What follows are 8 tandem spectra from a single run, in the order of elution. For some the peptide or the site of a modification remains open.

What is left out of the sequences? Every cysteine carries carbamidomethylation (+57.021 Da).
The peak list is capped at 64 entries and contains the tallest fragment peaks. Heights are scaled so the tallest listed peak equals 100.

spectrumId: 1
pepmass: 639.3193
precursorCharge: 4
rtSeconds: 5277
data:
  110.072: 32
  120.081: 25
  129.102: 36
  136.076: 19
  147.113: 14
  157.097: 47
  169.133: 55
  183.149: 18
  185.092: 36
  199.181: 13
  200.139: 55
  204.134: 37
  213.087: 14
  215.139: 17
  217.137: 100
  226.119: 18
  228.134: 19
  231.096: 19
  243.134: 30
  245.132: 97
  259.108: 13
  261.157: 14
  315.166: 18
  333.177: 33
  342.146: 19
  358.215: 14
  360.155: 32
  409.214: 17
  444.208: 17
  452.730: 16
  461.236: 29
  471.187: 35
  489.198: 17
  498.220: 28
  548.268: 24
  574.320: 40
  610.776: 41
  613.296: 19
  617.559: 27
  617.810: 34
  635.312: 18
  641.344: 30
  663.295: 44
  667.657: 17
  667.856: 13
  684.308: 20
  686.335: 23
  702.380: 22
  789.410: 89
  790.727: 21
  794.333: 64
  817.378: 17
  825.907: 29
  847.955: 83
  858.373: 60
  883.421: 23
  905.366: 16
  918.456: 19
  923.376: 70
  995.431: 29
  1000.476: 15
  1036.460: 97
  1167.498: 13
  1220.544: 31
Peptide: SPLEKPHN[+0.9840]GLLFPQHGDYQYGR (confidence 0.90)
Species: Homo sapiens
Peak labels: 110.072: immonium H, 120.081: immonium F, 136.076: immonium Y, 157.097: a2, 185.092: b2, 358.215: LFP internal, 409.214: b4-H2O, 452.730: b8^2, 498.220: y8^2, 610.776: y10^2, 617.559: y21^4, 617.810: y21^4+i, 667.856: b12^2, 684.308: y11^2, 790.727: y20^3, 825.907: y14^2, 858.373: y7, 883.421: y15^2, 995.431: y8, 1000.476: y17^2, 1220.544: y10

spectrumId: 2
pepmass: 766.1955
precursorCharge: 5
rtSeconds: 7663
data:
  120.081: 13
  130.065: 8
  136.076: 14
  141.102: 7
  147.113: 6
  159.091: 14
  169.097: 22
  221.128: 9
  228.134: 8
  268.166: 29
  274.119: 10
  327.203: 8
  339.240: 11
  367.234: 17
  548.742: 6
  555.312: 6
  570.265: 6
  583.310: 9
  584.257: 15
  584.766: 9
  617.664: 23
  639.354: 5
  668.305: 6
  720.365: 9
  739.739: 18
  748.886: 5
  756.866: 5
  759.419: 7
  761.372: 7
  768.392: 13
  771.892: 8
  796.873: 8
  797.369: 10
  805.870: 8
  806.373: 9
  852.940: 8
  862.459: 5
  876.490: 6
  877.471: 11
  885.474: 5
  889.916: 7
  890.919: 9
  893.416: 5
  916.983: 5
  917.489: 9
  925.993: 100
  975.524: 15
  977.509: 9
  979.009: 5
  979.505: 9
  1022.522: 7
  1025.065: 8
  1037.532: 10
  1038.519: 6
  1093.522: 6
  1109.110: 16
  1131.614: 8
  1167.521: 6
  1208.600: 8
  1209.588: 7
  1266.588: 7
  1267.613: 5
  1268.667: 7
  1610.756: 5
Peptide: INN[+0.9840]AHTIGCNAVSWAPAVVPGSLIDHPSGQKPNYIK (confidence 0.50) / INNAHTIGCN[+0.9840]AVSWAPAVVPGSLIDHPSGQKPNYIK (confidence 0.35) / other (confidence 0.15)
Positional isomers that this scan does not fully resolve.
Species: Homo sapiens
Peak labels for the leading candidate: 136.076: immonium Y, 141.102: AP-CO internal, 147.113: y1, 159.091: immonium W, 169.097: AP internal, 228.134: b2, 268.166: PAV internal, 274.119: SW internal, 367.234: PAVV internal, 548.742: b10^2, 583.310: PGSLID internal, 584.257: b11^2, 617.664: y17^3, 668.305: b13-H2O^2, 739.739: y21^3, 748.886: y13^2, 796.873: b15-H2O^2, 797.369: b15-NH3^2, 805.870: b15^2, 806.373: b15^2+i, 877.471: y16^2, 889.916: b17^2, 916.983: y17-H2O^2, 917.489: y17-NH3^2, 925.993: y17^2, 975.524: y18^2, 1025.065: y19^2, 1109.110: y21^2, 1131.614: y10, 1167.521: b11, 1266.588: b12, 1268.667: y11, 1610.756: b15

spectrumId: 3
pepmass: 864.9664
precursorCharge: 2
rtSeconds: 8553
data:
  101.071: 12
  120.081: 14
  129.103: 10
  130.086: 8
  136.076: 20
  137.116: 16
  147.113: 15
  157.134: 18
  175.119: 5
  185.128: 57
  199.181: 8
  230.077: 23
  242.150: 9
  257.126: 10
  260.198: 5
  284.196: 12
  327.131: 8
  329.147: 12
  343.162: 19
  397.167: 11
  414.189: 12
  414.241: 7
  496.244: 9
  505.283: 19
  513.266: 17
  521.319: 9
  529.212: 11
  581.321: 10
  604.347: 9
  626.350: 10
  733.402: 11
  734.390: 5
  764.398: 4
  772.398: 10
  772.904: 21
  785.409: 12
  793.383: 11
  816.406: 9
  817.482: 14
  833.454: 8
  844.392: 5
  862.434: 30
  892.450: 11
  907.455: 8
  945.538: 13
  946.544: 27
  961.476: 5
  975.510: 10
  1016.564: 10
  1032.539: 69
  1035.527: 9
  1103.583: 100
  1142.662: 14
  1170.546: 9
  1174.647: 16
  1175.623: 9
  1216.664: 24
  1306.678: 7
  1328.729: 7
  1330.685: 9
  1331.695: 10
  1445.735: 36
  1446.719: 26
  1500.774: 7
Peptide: LAVNN[+0.9840]IAGIEEVNMIK (confidence 0.75) / LAVN[+0.9840]NIAGIEEVNMIK (confidence 0.20)
Positional isomers that this scan does not fully resolve.
Species: Homo sapiens
Peak labels for the leading candidate: 129.103: y1-H2O, 130.086: y1-NH3, 147.113: y1, 157.134: a2, 185.128: b2, 230.077: NN[+0.9840] internal, 242.150: IAG internal, 260.198: y2, 284.196: b3, 329.147: VNN[+0.9840] internal, 343.162: NN[+0.9840]I internal, 496.244: b5-NH3, 505.283: y4, 513.266: b5, 604.347: y5, 626.350: b6, 733.402: y6, 764.398: y14-NH3^2, 772.904: y14^2, 862.434: y7, 975.510: y8, 1032.539: y9, 1103.583: y10, 1216.664: y11, 1331.695: y12, 1445.735: y13

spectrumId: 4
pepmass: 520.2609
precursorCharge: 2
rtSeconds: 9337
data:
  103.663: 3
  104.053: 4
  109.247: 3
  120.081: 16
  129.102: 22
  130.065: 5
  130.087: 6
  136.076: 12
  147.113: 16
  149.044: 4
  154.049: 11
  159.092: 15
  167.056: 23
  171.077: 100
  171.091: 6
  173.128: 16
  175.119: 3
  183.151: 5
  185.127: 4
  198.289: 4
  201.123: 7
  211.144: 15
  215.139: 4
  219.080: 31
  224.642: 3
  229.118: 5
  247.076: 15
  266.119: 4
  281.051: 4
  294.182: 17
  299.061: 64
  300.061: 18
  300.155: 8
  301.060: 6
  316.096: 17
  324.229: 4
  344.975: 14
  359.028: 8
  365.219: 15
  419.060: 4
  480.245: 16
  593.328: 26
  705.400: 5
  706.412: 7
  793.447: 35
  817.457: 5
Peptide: N[+0.9840]MSIIDAFK (confidence 0.99)
Species: Homo sapiens
Peak labels: 104.053: immonium M, 120.081: immonium F, 129.102: y1-H2O, 130.087: y1-NH3, 147.113: y1, 219.080: a2, 247.076: b2, 294.182: y2, 300.155: IDA internal, 316.096: b3-H2O, 365.219: y3, 480.245: y4, 593.328: y5, 706.412: y6, 793.447: y7

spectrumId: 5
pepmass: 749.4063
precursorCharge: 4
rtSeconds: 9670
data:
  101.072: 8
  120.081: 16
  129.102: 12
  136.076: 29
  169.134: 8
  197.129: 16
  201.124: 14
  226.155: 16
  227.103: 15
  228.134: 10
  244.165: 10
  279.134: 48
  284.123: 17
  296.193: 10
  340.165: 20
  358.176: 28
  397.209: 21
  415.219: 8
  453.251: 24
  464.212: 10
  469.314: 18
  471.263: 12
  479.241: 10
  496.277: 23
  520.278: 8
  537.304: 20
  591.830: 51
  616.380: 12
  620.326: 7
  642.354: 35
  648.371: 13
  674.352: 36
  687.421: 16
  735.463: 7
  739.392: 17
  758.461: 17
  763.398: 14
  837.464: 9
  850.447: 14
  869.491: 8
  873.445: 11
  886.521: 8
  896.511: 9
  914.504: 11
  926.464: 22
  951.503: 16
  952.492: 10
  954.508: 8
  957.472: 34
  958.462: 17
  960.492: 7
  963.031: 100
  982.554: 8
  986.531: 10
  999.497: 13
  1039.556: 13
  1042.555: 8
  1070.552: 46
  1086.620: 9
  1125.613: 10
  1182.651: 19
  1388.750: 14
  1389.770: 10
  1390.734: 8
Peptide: KN[+0.9840]GYPLPEGLPPTLQPEYLQAAFPKPK (confidence 0.90)
Species: Homo sapiens
Peak labels: 101.072: immonium Q, 120.081: immonium F, 129.102: y1-H2O, 136.076: immonium Y, 226.155: y2-H2O, 227.103: b2-NH3, 244.165: y2, 284.123: b3-NH3, 397.209: LPEG internal, 464.212: b4, 469.314: y4, 471.263: YPLP internal, 479.241: b9^2, 537.304: PPTLQ internal, 616.380: y5, 642.354: y17^3, 674.352: b6, 687.421: y6, 758.461: y7, 869.491: y8-NH3, 886.521: y8, 914.504: y16^2, 954.508: y17-NH3^2, 957.472: b9, 963.031: y17^2, 982.554: y9-NH3, 1039.556: y19-NH3^2, 1042.555: a10, 1070.552: b10, 1388.750: y12

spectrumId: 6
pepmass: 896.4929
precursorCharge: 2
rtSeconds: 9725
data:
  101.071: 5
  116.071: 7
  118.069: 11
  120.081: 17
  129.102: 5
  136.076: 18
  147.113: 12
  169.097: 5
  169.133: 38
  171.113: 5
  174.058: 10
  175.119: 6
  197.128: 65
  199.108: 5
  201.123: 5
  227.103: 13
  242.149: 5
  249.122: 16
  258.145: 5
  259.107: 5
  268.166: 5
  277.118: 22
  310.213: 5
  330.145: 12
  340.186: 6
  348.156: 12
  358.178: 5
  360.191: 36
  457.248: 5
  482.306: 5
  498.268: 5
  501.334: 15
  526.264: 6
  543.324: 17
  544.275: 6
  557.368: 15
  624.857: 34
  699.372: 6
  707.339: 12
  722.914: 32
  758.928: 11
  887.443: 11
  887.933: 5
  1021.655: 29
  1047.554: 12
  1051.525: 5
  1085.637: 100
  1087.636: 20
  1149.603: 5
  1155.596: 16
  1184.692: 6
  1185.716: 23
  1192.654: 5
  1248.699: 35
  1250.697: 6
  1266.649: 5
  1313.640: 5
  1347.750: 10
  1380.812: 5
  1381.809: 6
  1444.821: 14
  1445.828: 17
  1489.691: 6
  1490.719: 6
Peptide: EFAPVYPIM[+15.9949]VQLLQK (confidence 0.99)
Species: Homo sapiens
Peak labels: 101.071: immonium Q, 120.081: immonium F, 129.102: y1-H2O, 136.076: immonium Y, 147.113: y1, 169.097: AP internal, 169.133: PV-CO internal, 197.128: PV internal, 242.149: QL internal, 249.122: a2, 258.145: y2-NH3, 259.107: b2-H2O, 268.166: APV internal, 277.118: b2, 330.145: b3-H2O, 348.156: b3, 358.178: PIM[+15.9949] internal, 360.191: PVY internal, 457.248: PIM[+15.9949]V internal, 501.334: y4, 526.264: b5-H2O, 543.324: y9^2, 544.275: b5, 624.857: y10^2, 707.339: b6, 722.914: y12^2, 1085.637: y9, 1248.699: y10, 1444.821: y12, 1445.828: y12+i

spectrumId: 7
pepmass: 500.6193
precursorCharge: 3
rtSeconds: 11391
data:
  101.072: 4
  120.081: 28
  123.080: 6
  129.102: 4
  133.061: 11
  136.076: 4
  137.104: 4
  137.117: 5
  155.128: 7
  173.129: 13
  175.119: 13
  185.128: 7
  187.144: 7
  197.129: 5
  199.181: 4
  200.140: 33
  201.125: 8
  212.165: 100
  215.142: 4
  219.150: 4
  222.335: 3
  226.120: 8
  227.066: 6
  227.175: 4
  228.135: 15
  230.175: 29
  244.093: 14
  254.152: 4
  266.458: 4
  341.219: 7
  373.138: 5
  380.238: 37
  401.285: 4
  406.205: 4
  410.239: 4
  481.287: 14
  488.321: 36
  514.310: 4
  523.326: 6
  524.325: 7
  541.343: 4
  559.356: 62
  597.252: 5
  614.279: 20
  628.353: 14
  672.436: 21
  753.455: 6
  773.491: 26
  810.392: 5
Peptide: N[+0.9840]QEQLLTLASILR (confidence 0.60) / NQ[+0.9840]EQLLTLASILR (confidence 0.35)
Positional isomers that this scan does not fully resolve.
Species: Homo sapiens
Peak labels for the leading candidate: 101.072: immonium Q, 175.119: y1, 227.066: b2-NH3, 244.093: b2, 373.138: b3, 401.285: y3, 488.321: y4, 541.343: y5-H2O, 559.356: y5, 597.252: b5-NH3, 614.279: b5, 672.436: y6, 773.491: y7, 810.392: b7-H2O

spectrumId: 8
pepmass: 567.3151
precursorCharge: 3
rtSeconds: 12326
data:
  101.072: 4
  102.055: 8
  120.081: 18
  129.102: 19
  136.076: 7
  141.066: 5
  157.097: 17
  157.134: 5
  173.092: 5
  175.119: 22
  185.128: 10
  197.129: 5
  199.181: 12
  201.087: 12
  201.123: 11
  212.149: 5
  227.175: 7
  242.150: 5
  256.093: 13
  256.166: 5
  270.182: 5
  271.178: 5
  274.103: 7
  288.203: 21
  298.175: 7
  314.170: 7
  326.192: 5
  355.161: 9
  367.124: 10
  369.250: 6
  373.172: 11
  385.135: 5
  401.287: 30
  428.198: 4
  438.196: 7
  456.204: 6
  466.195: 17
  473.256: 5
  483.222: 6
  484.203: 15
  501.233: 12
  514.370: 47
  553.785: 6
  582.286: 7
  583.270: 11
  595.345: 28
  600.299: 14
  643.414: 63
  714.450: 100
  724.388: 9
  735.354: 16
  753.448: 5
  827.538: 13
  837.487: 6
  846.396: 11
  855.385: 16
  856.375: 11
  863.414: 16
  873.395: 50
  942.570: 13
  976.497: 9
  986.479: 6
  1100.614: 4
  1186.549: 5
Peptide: QN[+0.9840]GTVVGTDIAELLLR (confidence 0.99)
Species: Homo sapiens
Peak labels: 101.072: a1, 102.055: immonium E, 129.102: VG-CO internal, 157.097: VG internal, 157.134: IA-CO internal, 173.092: AE-CO internal, 175.119: y1, 185.128: IA internal, 199.181: LL-CO internal, 201.087: AE internal, 201.123: TV internal, 227.175: LL internal, 256.093: N[+0.9840]GT-H2O internal, 256.166: VVG internal, 271.178: y2-NH3, 274.103: N[+0.9840]GT internal, 288.203: y2, 314.170: IAE internal, 373.172: N[+0.9840]GTV internal, 385.135: b4-NH3, 401.287: y3, 483.222: b5-H2O, 484.203: b5-NH3, 501.233: b5, 514.370: y4, 582.286: b6-H2O, 583.270: b6-NH3, 600.299: b6, 643.414: y5, 714.450: y6, 827.538: y7, 855.385: b9-H2O, 856.375: b9-NH3, 873.395: b9, 942.570: y8, 986.479: b10, 1186.549: b12

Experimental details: The biological source of the sample is Homo sapiens. FFPE tissue protein extraction, FASP digestion, SAX fractionation into 6 fractions, super-SILAC heavy-labelled spike-in standard; LC-MS/MS on Q Exactive. Experimental condition: material: prostate tissue, FFPE radical prostatectomy; extract: whole cell protein extract, FASP digest; method: super-SILAC spike-in, SAX fractionation, Q Exactive. Proteins were subjected to digestion with trypsin. Fragmentation was done with HCD.